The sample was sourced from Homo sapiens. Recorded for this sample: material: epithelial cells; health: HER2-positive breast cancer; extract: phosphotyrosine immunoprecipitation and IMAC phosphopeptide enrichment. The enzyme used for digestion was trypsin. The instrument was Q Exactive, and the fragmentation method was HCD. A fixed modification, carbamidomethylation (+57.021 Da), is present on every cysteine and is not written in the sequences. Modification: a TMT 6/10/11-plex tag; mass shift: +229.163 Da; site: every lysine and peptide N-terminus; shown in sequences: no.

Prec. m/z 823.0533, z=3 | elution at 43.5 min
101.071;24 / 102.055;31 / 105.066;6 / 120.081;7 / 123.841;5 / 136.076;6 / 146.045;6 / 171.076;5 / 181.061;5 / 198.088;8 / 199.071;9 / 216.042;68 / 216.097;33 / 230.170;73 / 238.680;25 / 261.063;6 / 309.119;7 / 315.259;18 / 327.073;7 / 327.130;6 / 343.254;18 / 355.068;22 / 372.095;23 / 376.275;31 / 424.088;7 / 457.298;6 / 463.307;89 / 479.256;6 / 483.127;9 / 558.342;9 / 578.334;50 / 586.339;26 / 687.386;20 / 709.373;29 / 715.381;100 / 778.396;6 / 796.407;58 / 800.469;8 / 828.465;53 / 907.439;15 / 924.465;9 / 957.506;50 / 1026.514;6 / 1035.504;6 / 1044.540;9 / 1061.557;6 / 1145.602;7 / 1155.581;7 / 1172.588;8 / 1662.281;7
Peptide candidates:
1) INEELESQY[Phospho]QQSMDSK - 0.99
PTMs: phosphorylation on Y9 | Theoretical neutral mass: 2466.1391 Da | Cleavages seen: 14 of 15 | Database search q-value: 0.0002 | Stretches of unproven order: Y9-Q10
Fragment matches: 715.381 b4+ | 463.307 y2+ | 230.170 whole tag | 216.042 Imm-Y(ph) | 796.407 y5+ | 828.465 b5+ | 957.506 b6+ | 578.334 y3+ | 216.097 int. SQ | 376.275 y1+ | 102.055 Imm-E | 709.373 y4+ | 586.339 b3+ | 101.071 Imm-Q | 372.095 int. QY[Phospho] | 687.386 a4+ | 343.254 b1+ | 315.259 a1+ | 907.439 y6-NH3+ | 924.465 y6+ | 1044.540 b7+ | 558.342 a3+ | 198.088 int. SQ-H2O | 1172.588 b8+ | 800.469 a5+ | 1155.581 b8-NH3+ | 136.076 Imm-Y | 457.298 b2+ | 778.396 y5-H2O+ | 1035.504 y7-NH3+